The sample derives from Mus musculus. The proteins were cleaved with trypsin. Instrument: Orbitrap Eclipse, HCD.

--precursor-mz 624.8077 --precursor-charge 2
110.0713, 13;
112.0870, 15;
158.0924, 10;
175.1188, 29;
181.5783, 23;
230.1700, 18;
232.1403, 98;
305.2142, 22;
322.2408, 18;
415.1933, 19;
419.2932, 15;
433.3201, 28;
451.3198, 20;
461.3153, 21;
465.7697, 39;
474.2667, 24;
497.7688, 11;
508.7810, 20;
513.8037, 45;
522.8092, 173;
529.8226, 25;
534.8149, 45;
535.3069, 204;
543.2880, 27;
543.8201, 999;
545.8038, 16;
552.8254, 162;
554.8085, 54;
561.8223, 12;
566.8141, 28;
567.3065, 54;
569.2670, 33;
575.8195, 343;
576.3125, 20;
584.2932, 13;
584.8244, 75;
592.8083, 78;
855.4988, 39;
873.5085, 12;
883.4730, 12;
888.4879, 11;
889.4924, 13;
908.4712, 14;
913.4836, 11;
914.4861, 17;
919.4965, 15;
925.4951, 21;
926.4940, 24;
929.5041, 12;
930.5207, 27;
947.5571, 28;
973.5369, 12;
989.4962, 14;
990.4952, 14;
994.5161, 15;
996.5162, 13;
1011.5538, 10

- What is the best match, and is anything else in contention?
  (tmtpro)-RM(ox)S(ph)LEGR
Certainty: 99%

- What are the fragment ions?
  175.1188 [y1]; 232.1403 [y2]; 474.2667 [y4]; 461.3153 [b1]; 158.0924 [y1-NH3]; 543.2880 [y5-H3PO4]; 919.4965 [b5-H3PO4]; 433.3201 [a1]; 575.8195 [parent-H3PO4++]; 592.8083 [parent-CH4SO++]; 112.0870 [immonium R-NH3]; 305.2142 [whole tag]

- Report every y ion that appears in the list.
  y1, y2 and y4.

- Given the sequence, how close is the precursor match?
  From the calculated m/z, 624.8082, an error of -0.8 ppm follows.

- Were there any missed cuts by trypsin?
  1: after R1.

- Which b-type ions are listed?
  b1.